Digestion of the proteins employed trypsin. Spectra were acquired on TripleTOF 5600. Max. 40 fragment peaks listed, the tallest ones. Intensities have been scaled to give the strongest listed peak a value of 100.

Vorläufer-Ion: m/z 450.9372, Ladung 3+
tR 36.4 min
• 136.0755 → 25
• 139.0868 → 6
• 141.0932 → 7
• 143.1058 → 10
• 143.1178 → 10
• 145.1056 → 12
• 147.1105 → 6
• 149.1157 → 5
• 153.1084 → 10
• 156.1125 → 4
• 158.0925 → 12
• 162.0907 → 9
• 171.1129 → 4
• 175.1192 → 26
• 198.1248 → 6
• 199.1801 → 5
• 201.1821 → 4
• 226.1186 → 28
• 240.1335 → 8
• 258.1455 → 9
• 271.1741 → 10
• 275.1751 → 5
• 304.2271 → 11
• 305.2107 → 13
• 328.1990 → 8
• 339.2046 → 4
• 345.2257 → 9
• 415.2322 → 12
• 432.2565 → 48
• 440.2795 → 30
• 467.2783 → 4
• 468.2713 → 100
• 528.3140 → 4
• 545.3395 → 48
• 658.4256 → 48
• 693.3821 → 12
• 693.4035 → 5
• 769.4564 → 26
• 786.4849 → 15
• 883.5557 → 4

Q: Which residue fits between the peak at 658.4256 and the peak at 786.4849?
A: The separation is 128.0593, consistent with glutamine (Q) at residue mass 128.0586.

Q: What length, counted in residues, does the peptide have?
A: 9 amino acid residues.

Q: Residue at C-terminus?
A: The residue is arginine (R).

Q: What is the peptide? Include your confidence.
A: (itraq8)-YPQLLSGIR
Conf.: 99%

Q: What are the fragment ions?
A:
m/z 175.1192: y(1)
m/z 345.2257: y(3)
m/z 432.2565: y(4)
m/z 545.3395: y(5)
m/z 658.4256: y(6)
m/z 786.4849: y(7)
m/z 468.2713: b(1)
m/z 693.3821: b(3)
m/z 158.0925: y(1)-NH3
m/z 271.1741: y(2)-NH3
m/z 328.1990: y(3)-NH3
m/z 415.2322: y(4)-NH3
m/z 528.3140: y(5)-NH3
m/z 769.4564: y(7)-NH3
m/z 440.2795: a(1)
m/z 143.1178: internal-GI-CO
m/z 171.1129: internal-GI
m/z 198.1248: internal-PQ-CO
m/z 226.1186: internal-PQ
m/z 240.1335: internal-LSG-H2O
m/z 258.1455: internal-LSG
m/z 339.2046: internal-PQL
m/z 136.0755: Imm-Y
m/z 305.2107: whole tag

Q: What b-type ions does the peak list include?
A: b1 and b3.